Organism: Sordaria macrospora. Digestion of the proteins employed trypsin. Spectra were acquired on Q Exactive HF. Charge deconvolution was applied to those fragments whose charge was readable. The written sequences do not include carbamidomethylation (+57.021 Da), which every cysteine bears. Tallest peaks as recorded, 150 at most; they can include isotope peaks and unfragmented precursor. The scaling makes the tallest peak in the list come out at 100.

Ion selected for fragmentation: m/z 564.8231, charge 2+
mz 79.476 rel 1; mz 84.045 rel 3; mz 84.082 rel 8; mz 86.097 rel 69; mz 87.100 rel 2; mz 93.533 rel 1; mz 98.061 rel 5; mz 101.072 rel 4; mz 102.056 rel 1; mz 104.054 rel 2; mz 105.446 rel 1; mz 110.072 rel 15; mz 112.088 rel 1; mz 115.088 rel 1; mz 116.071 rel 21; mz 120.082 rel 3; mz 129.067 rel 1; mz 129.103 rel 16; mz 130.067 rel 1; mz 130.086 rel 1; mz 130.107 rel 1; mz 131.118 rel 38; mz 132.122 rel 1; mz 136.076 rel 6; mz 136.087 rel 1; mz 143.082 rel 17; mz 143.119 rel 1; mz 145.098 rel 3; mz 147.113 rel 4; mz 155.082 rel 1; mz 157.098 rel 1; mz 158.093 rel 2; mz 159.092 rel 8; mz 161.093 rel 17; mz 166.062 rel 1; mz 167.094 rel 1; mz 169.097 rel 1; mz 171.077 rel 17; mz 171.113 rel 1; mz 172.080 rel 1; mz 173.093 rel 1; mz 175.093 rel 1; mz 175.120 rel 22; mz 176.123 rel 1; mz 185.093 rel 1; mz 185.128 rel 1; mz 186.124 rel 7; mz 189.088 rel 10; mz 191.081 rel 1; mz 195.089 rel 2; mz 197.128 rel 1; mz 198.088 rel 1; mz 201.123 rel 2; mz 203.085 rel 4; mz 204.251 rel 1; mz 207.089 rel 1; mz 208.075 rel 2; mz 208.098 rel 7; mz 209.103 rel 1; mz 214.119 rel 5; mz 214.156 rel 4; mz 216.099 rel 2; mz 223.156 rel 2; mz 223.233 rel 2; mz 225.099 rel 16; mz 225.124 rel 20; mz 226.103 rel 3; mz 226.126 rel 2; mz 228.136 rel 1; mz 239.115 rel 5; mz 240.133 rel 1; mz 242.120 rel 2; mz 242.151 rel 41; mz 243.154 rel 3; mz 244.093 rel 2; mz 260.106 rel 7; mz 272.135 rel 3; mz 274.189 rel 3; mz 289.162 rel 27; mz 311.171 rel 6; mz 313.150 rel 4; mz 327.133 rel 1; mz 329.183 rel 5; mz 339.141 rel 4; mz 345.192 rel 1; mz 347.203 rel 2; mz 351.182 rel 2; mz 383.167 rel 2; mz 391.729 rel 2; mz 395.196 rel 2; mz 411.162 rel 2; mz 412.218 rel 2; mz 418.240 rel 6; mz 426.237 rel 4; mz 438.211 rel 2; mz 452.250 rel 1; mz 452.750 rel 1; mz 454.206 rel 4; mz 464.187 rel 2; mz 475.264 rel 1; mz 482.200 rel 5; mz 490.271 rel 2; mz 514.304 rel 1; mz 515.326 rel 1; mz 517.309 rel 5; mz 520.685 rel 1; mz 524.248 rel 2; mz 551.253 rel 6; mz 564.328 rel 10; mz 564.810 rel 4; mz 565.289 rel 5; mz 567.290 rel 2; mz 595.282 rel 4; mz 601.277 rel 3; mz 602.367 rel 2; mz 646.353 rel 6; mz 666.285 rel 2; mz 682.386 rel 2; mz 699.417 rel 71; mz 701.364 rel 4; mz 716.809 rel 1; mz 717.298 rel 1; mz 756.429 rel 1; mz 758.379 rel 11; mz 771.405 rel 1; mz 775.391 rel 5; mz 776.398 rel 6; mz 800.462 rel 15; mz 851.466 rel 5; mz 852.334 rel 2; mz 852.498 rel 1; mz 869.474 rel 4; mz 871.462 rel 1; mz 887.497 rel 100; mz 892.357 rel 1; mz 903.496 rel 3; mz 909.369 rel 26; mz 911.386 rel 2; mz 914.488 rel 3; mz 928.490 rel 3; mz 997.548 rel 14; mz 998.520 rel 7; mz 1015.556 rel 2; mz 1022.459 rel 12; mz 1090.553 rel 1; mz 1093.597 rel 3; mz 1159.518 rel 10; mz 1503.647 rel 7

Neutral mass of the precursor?
1127.632 Da, the result of (m/z minus 1.00728) times 2.

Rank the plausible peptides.
LQSTPSQIVR (99%)

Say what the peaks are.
{"887.497": "y(8)", "699.417": "y(6)", "86.097": "imm(L/I)", "242.151": "b(2)", "175.120": "y(1)", "225.124": "b(2)-NH3", "171.077": "internal ST-H2O", "161.093": "internal ST-CO", "800.462": "y(7)", "997.548": "y(9)-H2O", "189.088": "internal ST", "311.171": "b(3)-H2O", "329.183": "b(3)", "426.237": "internal PSQI", "101.072": "imm(Q)", "313.150": "internal PSQ", "214.156": "a(2)", "274.189": "y(2)", "84.045": "imm(Q-NH3)", "243.154": "b(2) isotope", "226.126": "b(2)-NH3 isotope", "602.367": "y(5)", "1015.556": "y(9)", "158.093": "y(1)-NH3", "412.218": "b(4)-H2O", "216.099": "internal QS", "87.100": "imm(L/I) isotope", "682.386": "y(6)-NH3", "391.729": "y(7)-H2O^2", "185.093": "internal PS", "198.088": "internal QS-H2O", "176.123": "y(1) isotope", "112.088": "imm(R-NH3)", "157.098": "internal PS-CO", "172.080": "internal ST-H2O isotope", "515.326": "y(4)"}

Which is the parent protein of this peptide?
Eukaryotic translation initiation factor 3 subunit A (TIF32, A0A8S8ZVP5), residues 564 to 573.

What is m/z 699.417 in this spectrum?
Ion y(6) is the peak at m/z 699.417: the last 6 residues (PSQIVR), charge 1+.

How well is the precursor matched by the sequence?
We calculate m/z 564.8222, so the error is +1.6 ppm.